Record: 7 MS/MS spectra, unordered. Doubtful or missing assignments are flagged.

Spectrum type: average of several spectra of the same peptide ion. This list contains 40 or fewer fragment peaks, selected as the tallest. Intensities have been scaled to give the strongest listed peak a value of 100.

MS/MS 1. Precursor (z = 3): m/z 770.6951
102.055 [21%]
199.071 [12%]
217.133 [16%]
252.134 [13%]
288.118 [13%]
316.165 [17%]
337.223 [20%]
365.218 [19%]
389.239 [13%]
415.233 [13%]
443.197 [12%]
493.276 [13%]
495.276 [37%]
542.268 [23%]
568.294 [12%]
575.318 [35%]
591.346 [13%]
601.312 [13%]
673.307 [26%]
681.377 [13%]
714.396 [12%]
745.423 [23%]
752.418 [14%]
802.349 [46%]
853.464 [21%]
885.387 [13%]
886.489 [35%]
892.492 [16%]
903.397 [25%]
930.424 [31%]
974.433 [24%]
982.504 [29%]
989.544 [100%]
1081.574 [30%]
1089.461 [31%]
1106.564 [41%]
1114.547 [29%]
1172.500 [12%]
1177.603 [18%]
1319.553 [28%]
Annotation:
y(3) +LEK	389.24
y(4) +W	575.32
y(6) +AV	745.42
y(7) +F	892.49
y(8) +P	989.54
y(8)²⁺	495.28
b(4)	542.27
b(5) +M	673.31
y(10)-H2O²⁺	601.31
internal ADT	288.12
internal PFA	316.17
internal PFAV	415.23
internal PFAVWL	714.40
E immonium	102.06
Putative peptide: RQQEME(+31.99)AADTEPFAVWLEK [90%]

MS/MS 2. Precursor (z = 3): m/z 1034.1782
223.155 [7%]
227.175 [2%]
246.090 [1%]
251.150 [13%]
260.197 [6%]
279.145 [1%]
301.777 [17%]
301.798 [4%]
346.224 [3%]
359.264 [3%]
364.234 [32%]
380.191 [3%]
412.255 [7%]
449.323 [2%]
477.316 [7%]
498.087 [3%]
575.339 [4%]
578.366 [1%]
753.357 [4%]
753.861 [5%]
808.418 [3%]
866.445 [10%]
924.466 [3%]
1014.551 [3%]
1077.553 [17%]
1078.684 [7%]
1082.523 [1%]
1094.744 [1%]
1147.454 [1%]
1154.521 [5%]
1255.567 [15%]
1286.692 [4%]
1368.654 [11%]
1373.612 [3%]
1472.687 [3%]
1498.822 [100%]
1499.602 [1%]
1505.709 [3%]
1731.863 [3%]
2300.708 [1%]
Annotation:
y(2) +LK	260.20
y(3) +V	359.26
y(5) +TD	575.34
y(8) +SFD	924.47
y(10) +DD	1154.52
y(11) +T	1255.57
y(12) +L	1368.65
b(2) +LI	227.18
b(13)-NH3	1498.82
Putative peptide: LIPVELYMSDKIIH(+79.97)LTDDSFDTDVLK [90%]

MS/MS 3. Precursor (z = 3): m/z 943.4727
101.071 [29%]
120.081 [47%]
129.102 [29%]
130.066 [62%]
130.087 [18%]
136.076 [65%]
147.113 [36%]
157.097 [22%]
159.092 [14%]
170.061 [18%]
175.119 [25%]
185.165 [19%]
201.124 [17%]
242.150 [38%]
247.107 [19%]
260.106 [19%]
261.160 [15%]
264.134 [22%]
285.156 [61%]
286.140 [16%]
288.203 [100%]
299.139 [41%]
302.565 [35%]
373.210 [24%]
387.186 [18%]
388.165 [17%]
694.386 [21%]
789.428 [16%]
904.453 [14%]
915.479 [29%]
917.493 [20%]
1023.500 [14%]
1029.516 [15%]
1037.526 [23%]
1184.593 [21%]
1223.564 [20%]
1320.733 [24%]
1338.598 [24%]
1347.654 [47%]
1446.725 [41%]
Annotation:
y(1) +R	175.12
y(2) +I	288.20
y(5) +KYD	694.39
y(8) +DLD	1037.53
y(9) +F	1184.59
y(10) +Y	1347.65
y(11) +V	1446.73
b(1) +(+43.01)-L	157.10
b(2) +Q	285.16
b(8)-H2O	1023.50
a(1)	129.10
internal QL	242.15
internal QM	260.11
internal QMQ	388.17
Q immonium	101.07
F immonium	120.08
Y immonium	136.08
Putative peptide: (+43.01)-LQMQQLQQNNIVYFDLDKYDIR [90%]

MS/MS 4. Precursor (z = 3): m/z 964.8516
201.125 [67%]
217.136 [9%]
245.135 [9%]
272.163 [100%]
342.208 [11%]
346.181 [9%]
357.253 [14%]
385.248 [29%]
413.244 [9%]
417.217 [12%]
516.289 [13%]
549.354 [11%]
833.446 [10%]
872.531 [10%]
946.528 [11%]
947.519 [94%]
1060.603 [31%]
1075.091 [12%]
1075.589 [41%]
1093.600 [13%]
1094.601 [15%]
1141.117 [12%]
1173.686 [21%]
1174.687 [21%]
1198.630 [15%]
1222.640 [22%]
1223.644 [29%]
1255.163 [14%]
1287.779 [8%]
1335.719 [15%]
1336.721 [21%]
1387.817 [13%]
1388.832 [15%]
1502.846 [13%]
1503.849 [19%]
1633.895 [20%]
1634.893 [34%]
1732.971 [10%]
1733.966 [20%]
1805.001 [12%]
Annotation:
y(4)	549.35
y(7) +PWD	947.52
y(8) +L	1060.60
y(9) +L	1173.69
y(11) +TL	1387.82
y(12) +D	1502.85
y(13) +M	1633.90
y(14) +V	1732.97
y(18)²⁺	1075.09
b(2) +SL	201.13
b(3) +A	272.16
b(4) +I	385.25
y(3)-NH3²⁺	217.14
y(6)-NH3	833.45
y(6)-NH3²⁺	417.22
a(4)	357.25
internal PF	245.14
internal ILD	342.21
internal PFT	346.18
internal AILD	413.24
internal PFTAV	516.29
y(9) isotope	1174.69
y(11) isotope	1388.83
y(12) isotope	1503.85
y(13) isotope	1634.89
y(14) isotope	1733.97
Putative peptide: SLAILDMPFTAVMDTLLLPWDVFRK [99%]

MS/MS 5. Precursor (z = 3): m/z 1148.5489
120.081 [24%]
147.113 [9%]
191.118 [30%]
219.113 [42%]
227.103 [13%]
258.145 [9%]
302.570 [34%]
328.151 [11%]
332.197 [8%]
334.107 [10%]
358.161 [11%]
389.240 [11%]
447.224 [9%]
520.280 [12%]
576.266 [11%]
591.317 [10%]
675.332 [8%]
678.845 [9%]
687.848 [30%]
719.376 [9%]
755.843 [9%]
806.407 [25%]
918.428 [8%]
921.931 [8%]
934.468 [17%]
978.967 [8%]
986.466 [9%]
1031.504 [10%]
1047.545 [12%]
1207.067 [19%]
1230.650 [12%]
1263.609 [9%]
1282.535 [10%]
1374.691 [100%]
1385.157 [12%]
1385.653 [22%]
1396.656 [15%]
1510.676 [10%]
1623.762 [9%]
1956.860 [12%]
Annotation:
y(1) +K	147.11
y(3) +LE	389.24
y(4) +M	520.28
y(5) +A	591.32
y(6) +Q	719.38
y(7) +S	806.41
y(8) +Q	934.47
y(9) +L	1047.55
y(12)²⁺ +PET	687.85
y(16)²⁺	921.93
y(21)²⁺	1207.07
y(22)²⁺ +L	1263.61
y(24)²⁺ +DQ	1385.16
b(2) +AF	219.11
b(3) +L	332.20
b(4) +D	447.22
b(5) +E	576.27
b(6) +V	675.33
b(8) +DQ	918.43
b(9) +L	1031.50
b(17)	1956.86
y(2)-H2O	258.15
y(12)-H2O²⁺	678.85
a(2)	191.12
internal PE	227.10
internal PET	328.15
internal LDE	358.16
F immonium	120.08
y(24)²⁺ isotope	1385.65
Putative peptide: AFLDEVDQLSQQNISMDLPETLQSQAMLEK plus a sodium ion in place of a proton (+21.982 Da), site not determined [99%]

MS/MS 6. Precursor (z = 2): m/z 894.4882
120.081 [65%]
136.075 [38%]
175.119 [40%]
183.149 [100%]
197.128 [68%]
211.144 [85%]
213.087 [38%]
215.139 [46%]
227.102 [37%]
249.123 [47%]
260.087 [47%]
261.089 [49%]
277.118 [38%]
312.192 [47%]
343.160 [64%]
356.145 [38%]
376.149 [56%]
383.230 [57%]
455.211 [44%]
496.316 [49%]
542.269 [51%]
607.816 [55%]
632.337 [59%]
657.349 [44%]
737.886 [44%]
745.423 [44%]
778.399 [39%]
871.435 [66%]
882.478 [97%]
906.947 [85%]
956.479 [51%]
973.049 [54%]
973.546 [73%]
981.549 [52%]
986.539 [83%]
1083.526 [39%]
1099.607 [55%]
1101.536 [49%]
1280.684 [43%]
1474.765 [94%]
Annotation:
y(1) +R	175.12
y(8)	986.54
y(12)	1474.77
y(12)²⁺	737.89
b(2) +LT	215.14
b(2)-H2O	197.13
internal PDY	376.15
Y immonium	136.08
Putative peptide: LTVPDYIQEALAWIR [90%]

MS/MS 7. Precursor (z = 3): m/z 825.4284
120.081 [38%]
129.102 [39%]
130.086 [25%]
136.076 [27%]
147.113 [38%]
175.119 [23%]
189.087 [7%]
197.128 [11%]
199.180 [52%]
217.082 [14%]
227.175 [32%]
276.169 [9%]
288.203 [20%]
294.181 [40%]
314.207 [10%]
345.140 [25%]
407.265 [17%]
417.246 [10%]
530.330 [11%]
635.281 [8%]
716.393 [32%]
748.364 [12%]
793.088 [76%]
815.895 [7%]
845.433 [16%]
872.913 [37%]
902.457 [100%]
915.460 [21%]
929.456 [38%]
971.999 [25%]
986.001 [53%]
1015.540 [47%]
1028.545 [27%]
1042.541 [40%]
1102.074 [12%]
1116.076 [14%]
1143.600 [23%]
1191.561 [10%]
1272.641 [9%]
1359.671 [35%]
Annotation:
y(1) +R	175.12
y(2) +L	288.20
y(3) +E	417.25
y(4) +I	530.33
y(6) +GE	716.39
y(7) +E	845.43
y(8) +G	902.46
y(9) +L	1015.54
y(10) +Q	1143.60
y(11) +E	1272.64
y(12) +S	1359.67
internal LLS	314.21
internal SEQ	345.14
Putative peptide: M(+15.99)WQAISRLLSEQLGEGEIELR [80%] / MW(+15.99)QAISRLLSEQLGEGEIELR [15%]
The doubt is over which residue is modified.

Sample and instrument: The sample is from Escherichia coli. Note that fragmentation was by HCD.